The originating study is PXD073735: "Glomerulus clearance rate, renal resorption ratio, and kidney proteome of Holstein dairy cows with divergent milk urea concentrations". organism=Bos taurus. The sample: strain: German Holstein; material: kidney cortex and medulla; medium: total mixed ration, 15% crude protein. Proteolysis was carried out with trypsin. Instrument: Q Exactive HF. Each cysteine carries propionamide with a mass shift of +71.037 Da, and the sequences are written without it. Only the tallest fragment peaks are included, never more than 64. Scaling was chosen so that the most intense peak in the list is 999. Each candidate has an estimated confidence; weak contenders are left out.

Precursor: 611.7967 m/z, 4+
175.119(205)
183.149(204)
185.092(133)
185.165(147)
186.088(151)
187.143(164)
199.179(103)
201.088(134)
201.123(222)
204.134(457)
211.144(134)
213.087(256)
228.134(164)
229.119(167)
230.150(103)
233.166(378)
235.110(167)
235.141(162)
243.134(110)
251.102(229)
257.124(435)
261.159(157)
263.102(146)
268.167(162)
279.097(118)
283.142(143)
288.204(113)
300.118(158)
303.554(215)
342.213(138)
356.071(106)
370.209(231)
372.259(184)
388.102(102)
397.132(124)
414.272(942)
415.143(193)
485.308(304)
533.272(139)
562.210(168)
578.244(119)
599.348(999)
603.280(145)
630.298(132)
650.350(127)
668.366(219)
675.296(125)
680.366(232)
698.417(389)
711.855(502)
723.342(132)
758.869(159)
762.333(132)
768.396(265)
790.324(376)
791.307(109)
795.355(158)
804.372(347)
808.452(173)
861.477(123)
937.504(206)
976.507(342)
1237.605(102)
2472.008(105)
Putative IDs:
* AANLYSSSPDSDFLDYVNAPIGK (confidence 90%)
Chemical formula: C109H162N26O38
Theoretical neutral mass: 2443.1543 Da
Bonds covered: 10 of 22
Source protein: Hydroxyacid-oxoacid transhydrogenase, mitochondrial (ADHFE1, A6QP15)
Protein's organism: Bos taurus
Neutral mass: 2443.158 Da
Residues the ladder does not order: A1-N3, S6-L14, P20-I21, G22-K23
Peaks accounted for:
175.119(205) [?]
183.149(204) [?]
185.092(133) [?]
185.165(147) [?]
186.088(151) [?]
187.143(164) [?]
199.179(103) [?]
201.088(134) [?]
201.123(222) [?]
204.134(457) [y2]
211.144(134) [?]
213.087(256) [?]
228.134(164) [?]
229.119(167) [?]
230.150(103) [?]
233.166(378) [?]
235.110(167) [?]
235.141(162) [?]
243.134(110) [?]
251.102(229) [?]
257.124(435) [b3]
261.159(157) [?]
263.102(146) [?]
268.167(162) [internal PIG]
279.097(118) [?]
283.142(143) [internal NAP]
288.204(113) [?]
300.118(158) [internal SPD]
303.554(215) [?]
342.213(138) [a4]
356.071(106) [?]
370.209(231) [b4]
372.259(184) [?]
388.102(102) [?]
397.132(124) [?]
414.272(942) [y4]
415.143(193) [internal PDSD]
485.308(304) [y5]
533.272(139) [b5]
562.210(168) [internal PDSDF]
578.244(119) [?]
599.348(999) [y6]
603.280(145) [b6-NH3]
630.298(132) [?]
650.350(127) [?]
668.366(219) [?]
675.296(125) [internal PDSDFL]
680.366(232) [?]
698.417(389) [y7]
711.855(502) [?]
723.342(132) [?]
758.869(159) [?]
762.333(132) [?]
768.396(265) [?]
790.324(376) [?]
791.307(109) [?]
795.355(158) [?]
804.372(347) [?]
808.452(173) [?]
861.477(123) [y8]
937.504(206) [?]
976.507(342) [y9]
1237.605(102) [?]
2472.008(105) [?]